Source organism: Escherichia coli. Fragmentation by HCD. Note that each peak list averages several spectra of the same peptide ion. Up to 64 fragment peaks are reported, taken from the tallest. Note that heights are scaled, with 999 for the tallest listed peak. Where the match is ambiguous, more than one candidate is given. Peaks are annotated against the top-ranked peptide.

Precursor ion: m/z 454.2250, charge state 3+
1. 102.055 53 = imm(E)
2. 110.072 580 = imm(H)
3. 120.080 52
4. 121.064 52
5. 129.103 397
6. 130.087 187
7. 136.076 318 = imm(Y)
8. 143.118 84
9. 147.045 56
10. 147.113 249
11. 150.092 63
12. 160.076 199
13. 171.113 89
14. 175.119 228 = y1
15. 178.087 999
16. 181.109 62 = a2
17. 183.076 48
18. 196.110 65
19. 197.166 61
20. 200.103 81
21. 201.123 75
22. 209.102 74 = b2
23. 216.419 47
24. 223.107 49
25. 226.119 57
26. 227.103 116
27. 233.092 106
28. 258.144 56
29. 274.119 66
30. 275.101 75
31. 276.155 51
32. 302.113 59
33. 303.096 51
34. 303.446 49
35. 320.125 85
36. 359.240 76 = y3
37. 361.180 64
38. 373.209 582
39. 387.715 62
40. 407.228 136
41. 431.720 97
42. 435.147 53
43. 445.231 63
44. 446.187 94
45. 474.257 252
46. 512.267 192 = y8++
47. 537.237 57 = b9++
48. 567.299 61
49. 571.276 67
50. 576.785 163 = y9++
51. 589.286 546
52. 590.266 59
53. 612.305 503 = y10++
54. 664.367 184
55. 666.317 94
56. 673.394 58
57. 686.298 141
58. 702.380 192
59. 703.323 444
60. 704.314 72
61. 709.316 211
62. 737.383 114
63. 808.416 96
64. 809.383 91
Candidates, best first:
#1 HAETRDYEAIR (0.99)
Elemental formula: C57H89N19O20
Calculated monoisotopic mass: 1359.6531 Da
Intensity explained: 24%
Protein match: L-amino acid N-acetyltransferase AaaT (aaaT, P46854)
Location: 8-18
Residues the ladder does not order: T4-E8